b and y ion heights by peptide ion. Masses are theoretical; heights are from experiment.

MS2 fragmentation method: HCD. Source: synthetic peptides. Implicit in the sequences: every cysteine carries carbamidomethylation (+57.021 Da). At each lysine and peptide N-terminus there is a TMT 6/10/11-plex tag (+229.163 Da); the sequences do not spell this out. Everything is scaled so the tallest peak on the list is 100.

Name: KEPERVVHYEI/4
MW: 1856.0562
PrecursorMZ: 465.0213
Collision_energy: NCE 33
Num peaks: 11
132.102 6 y1+
358.739 6 b2++
366.894 3 b5+++
432.940 9 b7+++
471.787 2 b4++
478.626 100 b8+++
532.980 13 b9+++
575.994 17 b10+++
599.371 1 b6++
648.906 5 b7++
717.435 10 b8++

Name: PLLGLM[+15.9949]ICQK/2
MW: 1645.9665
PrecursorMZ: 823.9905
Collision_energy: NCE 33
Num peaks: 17
327.223 3 b1+
376.276 46 y1+
440.307 81 b2+
504.334 20 y2+
553.391 100 b3+
610.413 32 b4+
664.365 41 y3+
723.497 41 b5+
777.449 33 y4+
870.532 13 b6+
924.484 12 y5+
983.616 6 b7+
1037.568 5 y6+
1094.590 27 y7+
1143.647 19 b8+
1207.674 14 y8+
1271.705 3 b9+

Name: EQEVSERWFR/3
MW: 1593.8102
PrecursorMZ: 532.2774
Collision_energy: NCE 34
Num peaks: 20
175.119 43 y1+
322.187 8 y2+
332.688 36 y4++
359.213 15 b1+
397.209 4 y5++
440.725 4 y6++
487.271 36 b2+
490.259 100 y7++
508.267 24 y3+
544.283 27 b7++
554.780 3 y8++
616.314 94 b3+
618.810 20 y9++
637.322 12 b8++
664.368 2 y4+
710.857 29 b9++
715.382 13 b4+
802.414 6 b5+
880.442 1 y6+
931.457 7 b6+

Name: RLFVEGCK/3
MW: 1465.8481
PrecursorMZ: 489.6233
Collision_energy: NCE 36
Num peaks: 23
193.639 18 b1++
250.181 8 b2++
268.657 14 y2++
297.168 3 y3++
323.716 21 b3++
373.250 11 b4++
376.276 75 y1+
386.271 9 b1+
437.771 47 b5++
466.282 11 b6++
499.355 3 b2+
536.306 30 y2+
546.297 18 b7++
593.328 100 y3+
646.424 6 b3+
722.370 56 y4+
745.492 7 b4+
821.439 15 y5+
874.535 12 b5+
931.556 5 b6+
968.507 6 y6+
1081.591 6 y7+
1091.587 4 b7+

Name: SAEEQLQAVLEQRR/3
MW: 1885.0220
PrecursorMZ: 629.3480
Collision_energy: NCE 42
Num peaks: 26
166.114 1 y2++
175.119 79 y1+
230.143 22 y3++
294.664 2 y4++
317.202 21 b1+
331.220 4 y2+
351.206 4 y5++
388.239 45 b2+
400.741 4 y6++
436.259 4 y7++
459.279 12 y3+
500.288 4 y8++
517.282 100 b3+
556.830 3 y9++
620.860 4 y10++
646.325 78 b4+
685.381 13 y11++
701.405 6 y5+
774.383 72 b5+
800.474 4 y6+
856.462 5 b13++
871.511 6 y7+
887.467 14 b6+
999.569 3 y8+
1015.526 5 b7+
1086.563 3 b8+

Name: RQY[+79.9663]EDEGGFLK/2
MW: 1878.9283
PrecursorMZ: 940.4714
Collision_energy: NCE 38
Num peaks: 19
376.276 100 y1+
386.271 34 b1+
489.360 21 y2+
501.218 3 b5++
514.330 4 b2+
622.761 4 b8++
636.428 8 y3+
693.450 5 y4+
750.471 23 y5+
757.360 4 b3+
879.514 38 y6+
886.402 10 b4+
994.541 8 y7+
1001.429 43 b5+
1130.472 6 b6+
1244.515 4 b8+
1391.583 5 b9+
1494.672 3 y10+
1504.667 8 b10+

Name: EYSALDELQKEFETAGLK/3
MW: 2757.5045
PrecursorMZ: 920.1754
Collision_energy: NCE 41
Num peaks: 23
359.213 100 b1+
376.276 87 y1+
489.360 16 y2+
522.276 39 b2+
546.381 47 y3+
609.308 55 b3+
617.418 32 y4+
680.345 56 b4+
718.466 38 y5+
740.942 8 y9++
793.429 26 b5+
804.972 15 y10++
818.453 16 b10++
847.509 9 y6+
861.514 9 y11++
882.975 16 b11++
908.456 76 b6+
926.035 13 y12++
994.577 19 y7+
1021.030 11 b13++
1037.499 29 b7+
1123.620 14 y8+
1150.583 16 b8+